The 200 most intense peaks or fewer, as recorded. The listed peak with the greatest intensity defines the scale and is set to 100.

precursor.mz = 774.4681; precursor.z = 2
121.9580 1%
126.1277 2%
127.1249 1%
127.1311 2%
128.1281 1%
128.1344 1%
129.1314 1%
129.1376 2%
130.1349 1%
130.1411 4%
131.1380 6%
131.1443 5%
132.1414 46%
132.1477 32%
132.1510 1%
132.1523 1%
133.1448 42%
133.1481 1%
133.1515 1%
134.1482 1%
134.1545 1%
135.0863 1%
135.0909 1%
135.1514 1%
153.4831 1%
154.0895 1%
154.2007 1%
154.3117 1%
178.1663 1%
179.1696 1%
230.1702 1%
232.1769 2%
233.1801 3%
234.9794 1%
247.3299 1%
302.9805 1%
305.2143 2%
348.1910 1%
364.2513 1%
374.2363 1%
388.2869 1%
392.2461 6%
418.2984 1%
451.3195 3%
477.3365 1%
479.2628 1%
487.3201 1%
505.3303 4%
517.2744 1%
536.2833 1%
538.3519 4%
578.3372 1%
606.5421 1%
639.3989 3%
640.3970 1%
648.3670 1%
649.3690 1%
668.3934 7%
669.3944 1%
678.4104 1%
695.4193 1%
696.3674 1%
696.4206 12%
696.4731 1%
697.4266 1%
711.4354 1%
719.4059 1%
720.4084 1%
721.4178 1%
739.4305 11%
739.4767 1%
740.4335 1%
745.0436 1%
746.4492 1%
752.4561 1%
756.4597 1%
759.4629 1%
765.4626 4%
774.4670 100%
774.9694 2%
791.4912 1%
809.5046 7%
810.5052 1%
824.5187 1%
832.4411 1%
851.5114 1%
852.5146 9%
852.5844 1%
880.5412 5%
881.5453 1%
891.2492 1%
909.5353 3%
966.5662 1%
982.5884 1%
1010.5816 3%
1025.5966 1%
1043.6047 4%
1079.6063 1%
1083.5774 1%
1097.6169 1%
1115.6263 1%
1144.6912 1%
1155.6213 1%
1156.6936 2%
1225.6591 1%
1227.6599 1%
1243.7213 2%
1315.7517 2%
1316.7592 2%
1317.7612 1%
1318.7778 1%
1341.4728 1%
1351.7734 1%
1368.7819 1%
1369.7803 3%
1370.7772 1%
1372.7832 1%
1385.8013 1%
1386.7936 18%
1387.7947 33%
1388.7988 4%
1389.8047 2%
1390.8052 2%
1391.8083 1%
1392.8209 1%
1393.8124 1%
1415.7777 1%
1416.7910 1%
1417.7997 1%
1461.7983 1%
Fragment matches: tag reporter 126.1277, tag reporter 127.1249, tag reporter 127.1311, tag reporter 128.1281, tag reporter 128.1344, tag reporter 129.1314, tag reporter 129.1376, tag reporter 130.1349, tag reporter 130.1411, tag reporter 131.1380, tag reporter 131.1443, tag reporter 132.1414, tag reporter 132.1477, tag reporter 132.1510, tag reporter 132.1523, tag reporter 133.1448, tag reporter 133.1481, tag reporter 133.1515, tag reporter 134.1482, tag reporter 134.1545, tag reporter 135.1514, cleaved tag 305.2143, internal LYA 348.1910, a1 364.2513, b1 392.2461, y1 451.3195, a2 477.3365, b2-H2O 487.3201, b2 505.3303, y2 538.3519, y3 639.3989, y3 isotope 640.3970, b3 668.3934, b3 isotope 669.3944, y4-H2O 678.4104, y4 696.4206, y4 isotope 697.4266, a4 711.4354, b4 739.4305, b4 isotope 740.4335, prec-H2O++ 765.4626, prec++ 774.4670, prec++ isotope 774.9694, y5-H2O 791.4912, y5 809.5046, y5 isotope 810.5052, a5 824.5187, b5 852.5146, y6 880.5412, a6 881.5453, b6 909.5353, a7 982.5884, b7 1010.5816, y7-H2O 1025.5966, y7 1043.6047, b8-H2O 1079.6063, b8 1097.6169, y8 1156.6936
Hits:
- (+304.21)-SLYALGTSK(+304.21) | 99%
Modified residues: a TMTpro tag on the N-terminus and a TMTpro tag on K9; Protein's organism: Mus musculus; Stretches of unproven order: none

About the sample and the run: In terms of species, the sample is from Mus musculus. Sample conditions: extract: streptavidin-enriched biotinylated proteins; fraction: fraction 10. Peptides were produced with trypsin as the protease. Fragmentation was carried out by HCD.